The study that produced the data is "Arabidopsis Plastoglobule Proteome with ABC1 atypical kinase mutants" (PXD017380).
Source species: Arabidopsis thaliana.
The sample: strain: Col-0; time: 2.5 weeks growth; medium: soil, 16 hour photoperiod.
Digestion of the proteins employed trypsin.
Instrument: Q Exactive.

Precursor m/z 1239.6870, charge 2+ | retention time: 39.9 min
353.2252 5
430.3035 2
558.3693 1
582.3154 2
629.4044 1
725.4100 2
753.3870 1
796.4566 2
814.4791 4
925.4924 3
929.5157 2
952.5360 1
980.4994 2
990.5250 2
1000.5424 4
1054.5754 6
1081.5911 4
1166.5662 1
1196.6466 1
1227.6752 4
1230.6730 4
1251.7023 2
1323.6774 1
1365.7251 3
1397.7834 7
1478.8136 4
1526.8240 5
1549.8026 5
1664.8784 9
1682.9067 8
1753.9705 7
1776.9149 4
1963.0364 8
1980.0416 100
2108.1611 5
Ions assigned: {"430.3035": "y4", "558.3693": "y5 +Q", "629.4044": "y6 +A", "814.4791": "y8 +NA", "929.5157": "y9 +D", "1000.5424": "y10 +A", "1227.6752": "y12 +NI", "1397.7834": "y14 +GL", "1526.8240": "y15 +E", "1682.9067": "y17 +GV", "1753.9705": "y18 +A", "1980.0416": "y20 +PE", "990.5250": "y20^2+", "2108.1611": "y21 +K", "1054.5754": "y21^2+", "725.4100": "b7", "796.4566": "b8 +A", "952.5360": "b10 +GV", "1081.5911": "b11 +E", "1251.7023": "b13 +GL", "1365.7251": "b14 +N", "1478.8136": "b15 +I", "1664.8784": "b17 +AD", "925.4924": "b19^2+ +NA", "1963.0364": "y20-17", "353.2252": "b4-18", "1230.6730": "p-18^2+"}
Peptide: AVSIKPEAGVEGLNIADNAAQLIGK
Probability: 0.99
Precursor error: +4.2 ppm; Intensity explained: 92%; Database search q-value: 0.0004; Species: Arabidopsis thaliana; Residues the ladder does not order: A1-I4, P6-E7, G9-V10, G12-L13, N18-A19, L22-K25